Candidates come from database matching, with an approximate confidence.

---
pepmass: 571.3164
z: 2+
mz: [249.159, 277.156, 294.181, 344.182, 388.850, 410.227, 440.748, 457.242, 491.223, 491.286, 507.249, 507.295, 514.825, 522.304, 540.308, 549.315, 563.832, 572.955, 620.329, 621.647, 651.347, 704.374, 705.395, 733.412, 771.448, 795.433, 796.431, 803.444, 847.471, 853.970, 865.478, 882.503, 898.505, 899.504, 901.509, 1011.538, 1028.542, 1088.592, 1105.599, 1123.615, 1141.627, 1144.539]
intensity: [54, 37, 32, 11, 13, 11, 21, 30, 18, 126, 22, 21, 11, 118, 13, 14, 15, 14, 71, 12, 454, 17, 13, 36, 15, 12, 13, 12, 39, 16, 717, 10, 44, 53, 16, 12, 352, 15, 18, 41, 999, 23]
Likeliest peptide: LYK[+86.0368]ELYAR (fairly confident)
Bonds covered: 5 of 7
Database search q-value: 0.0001
Peak identities: 1141.627 (prec); 865.478 (y6); 651.347 (y5); 1028.542 (y7); 491.286 (b3); 522.304 (y4); 620.329 (b4); 249.159 (a2); 847.471 (y6-H2O); 277.156 (b2); 733.412 (b5); 507.249 (internal-YK[+86.0368]E); 344.182 (internal-K[+86.0368]E)

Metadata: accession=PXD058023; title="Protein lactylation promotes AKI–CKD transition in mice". The sample was sourced from Mus musculus. Experimental condition: material: kidney. Proteins were digested with trypsin. Instrument | timsTOF Pro. Note that fragments of known charge are reported as if singly charged.